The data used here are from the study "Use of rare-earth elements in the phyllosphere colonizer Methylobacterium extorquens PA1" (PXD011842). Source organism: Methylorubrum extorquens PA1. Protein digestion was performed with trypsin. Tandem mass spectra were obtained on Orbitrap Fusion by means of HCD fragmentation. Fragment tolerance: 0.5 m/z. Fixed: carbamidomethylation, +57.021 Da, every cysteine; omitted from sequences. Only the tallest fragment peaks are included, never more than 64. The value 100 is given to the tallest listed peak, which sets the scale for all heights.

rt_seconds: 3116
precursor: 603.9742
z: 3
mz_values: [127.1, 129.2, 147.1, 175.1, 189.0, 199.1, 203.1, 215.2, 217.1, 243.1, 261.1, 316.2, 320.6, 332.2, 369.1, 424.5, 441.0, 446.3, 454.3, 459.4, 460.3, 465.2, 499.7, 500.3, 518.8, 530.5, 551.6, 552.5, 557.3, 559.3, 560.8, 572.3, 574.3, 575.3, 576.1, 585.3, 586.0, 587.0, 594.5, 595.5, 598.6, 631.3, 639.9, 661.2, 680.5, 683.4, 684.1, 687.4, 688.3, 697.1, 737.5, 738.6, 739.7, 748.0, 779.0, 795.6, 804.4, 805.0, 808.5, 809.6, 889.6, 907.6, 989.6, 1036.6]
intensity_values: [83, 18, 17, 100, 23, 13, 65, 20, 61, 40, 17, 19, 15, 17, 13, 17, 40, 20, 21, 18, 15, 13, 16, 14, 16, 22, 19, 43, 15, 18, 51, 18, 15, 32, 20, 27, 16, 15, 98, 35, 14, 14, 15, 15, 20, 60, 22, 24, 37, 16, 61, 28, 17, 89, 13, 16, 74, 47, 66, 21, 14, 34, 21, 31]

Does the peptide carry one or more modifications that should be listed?
Nope.

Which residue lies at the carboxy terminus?
Lysine, K.

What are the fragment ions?
147.1: y_1 +K; 261.1: y_2 +N; 332.2: y_3 +A; 680.5: y_6 +GYK; 737.5: y_7 +G; 808.5: y_8 +A; 907.6: y_9 +V; 454.3: y_9^2+; 1036.6: y_10 +E; 518.8: y_10^2+; 575.3: y_11^2+ +L; 639.9: y_12^2+ +E; 683.4: y_13^2+ +S; 748.0: y_14^2+ +E; 804.4: y_15^2+ +L; 203.1: b_2 +AM; 316.2: b_3 +L; 661.2: b_6 +ESE; 594.5: b_12^2+; 129.2: y_1-H2O; 243.1: y_2-H2O; 175.1: a_2; 738.6: y_7 isotope; 809.6: y_8 isotope

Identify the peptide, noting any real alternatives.
1. AMLESELEVAGGYKANK (confident)

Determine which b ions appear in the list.
b2, b3, b6 and b12.

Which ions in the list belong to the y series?
y1, y2, y3, y6, y7, y8, y9, y10, y11, y12, y13, y14 and y15.

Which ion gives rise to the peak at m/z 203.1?
For m/z 203.1, the assignment is b_2: the first 2 residues (AM), charge 1+.